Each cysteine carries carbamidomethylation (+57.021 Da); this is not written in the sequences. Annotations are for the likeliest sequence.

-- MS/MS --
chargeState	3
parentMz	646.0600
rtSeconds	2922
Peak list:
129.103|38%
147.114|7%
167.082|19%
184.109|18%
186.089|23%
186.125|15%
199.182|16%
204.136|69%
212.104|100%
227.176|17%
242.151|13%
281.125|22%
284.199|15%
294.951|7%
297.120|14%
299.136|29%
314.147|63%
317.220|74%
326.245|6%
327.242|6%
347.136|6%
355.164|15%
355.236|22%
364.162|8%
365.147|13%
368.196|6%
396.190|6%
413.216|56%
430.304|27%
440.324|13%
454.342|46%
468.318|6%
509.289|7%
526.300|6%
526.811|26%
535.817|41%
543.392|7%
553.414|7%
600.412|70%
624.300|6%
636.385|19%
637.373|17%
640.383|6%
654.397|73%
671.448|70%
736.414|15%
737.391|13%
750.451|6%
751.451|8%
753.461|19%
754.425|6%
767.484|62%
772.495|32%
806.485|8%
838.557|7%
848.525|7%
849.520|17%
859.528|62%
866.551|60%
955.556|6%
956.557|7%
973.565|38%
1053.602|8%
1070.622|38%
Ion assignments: 129.103 is y1-H2O; 147.114 is y1; 184.109 is internal PN-CO; 186.089 is b2; 186.125 is y2-H2O; 199.182 is internal II-CO; 204.136 is y2; 212.104 is internal PN; 227.176 is internal II; 242.151 is internal AGL; 281.125 is internal PNS-H2O; 284.199 is internal GLI; 297.120 is b3-NH3; 299.136 is internal PNS; 314.147 is b3; 317.220 is y3; 326.245 is internal IIV; 355.236 is internal AGLI; 396.190 is b4-NH3; 413.216 is b4; 430.304 is y4; 454.342 is internal VKII; 526.811 is y11-H2O++; 535.817 is y11++; 543.392 is y5; 600.412 is y6; 636.385 is b6-H2O; 637.373 is b6-NH3; 640.383 is parent-NH3+++; 654.397 is b6; 671.448 is y7; 750.451 is b7-NH3; 767.484 is b7; 772.495 is y8; 838.557 is a8; 849.520 is b8-NH3; 859.528 is y9; 866.551 is b8; 955.556 is y10-H2O; 956.557 is y10-H2O isotope; 973.565 is y10; 1053.602 is y11-NH3; 1070.622 is y11
Putative IDs:
  ANQVKIIVPNSTAGLIIGK, probability 99%
Mods: none | Calculated mass: 1935.1517 Da | Error: +3.3 ppm | Matched intensity: 87% | Backbone bonds with an ion: 16 of 18 | Species: Homo sapiens | Neutral mass: 1935.158 Da | Residues the ladder does not order: A1-N2, K5-I6

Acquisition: Derived from Homo sapiens. Enzymatic digestion was performed using trypsin. These are HCD spectra.